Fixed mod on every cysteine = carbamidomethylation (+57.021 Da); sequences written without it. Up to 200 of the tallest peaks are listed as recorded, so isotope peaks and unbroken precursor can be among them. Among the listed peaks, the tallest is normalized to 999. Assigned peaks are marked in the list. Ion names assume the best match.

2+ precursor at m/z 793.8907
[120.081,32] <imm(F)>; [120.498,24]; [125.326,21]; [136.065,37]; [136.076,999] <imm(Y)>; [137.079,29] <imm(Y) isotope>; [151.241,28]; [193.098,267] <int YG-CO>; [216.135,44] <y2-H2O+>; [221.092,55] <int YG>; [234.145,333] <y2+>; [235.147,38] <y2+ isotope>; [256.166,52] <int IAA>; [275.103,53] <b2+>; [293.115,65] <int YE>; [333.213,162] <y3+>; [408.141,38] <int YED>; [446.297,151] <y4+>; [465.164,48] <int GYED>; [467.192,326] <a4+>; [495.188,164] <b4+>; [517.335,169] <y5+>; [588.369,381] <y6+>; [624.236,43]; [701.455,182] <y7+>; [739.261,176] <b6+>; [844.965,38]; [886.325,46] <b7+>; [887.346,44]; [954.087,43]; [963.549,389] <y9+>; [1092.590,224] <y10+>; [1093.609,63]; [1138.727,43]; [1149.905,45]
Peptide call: [-17.0265]-QYGYEDFIAALVSK
Certainty: 99%
Mods: cyclisation to pyroglutamate on the N-terminus; Formula: C75H107N15O23; Monoisotopic mass: 1585.7664 Da; Error: +0.3 ppm; Matched intensity: 91%; Bonds covered: 10 of 13; Species: Trichoplusia ni; Precursor neutral mass: 1585.767 Da

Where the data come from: The study covers Spodoptera frugiperda and Trichoplusia ni. Recorded for this sample: strain: High Five; material: cells; extract: tryptic peptides, high pH reversed-phase prefractionated; method: MaxQuant Andromeda peak list, HCD FTMS. Digestion of the proteins employed trypsin. Charge deconvolution was applied to those fragments whose charge was readable.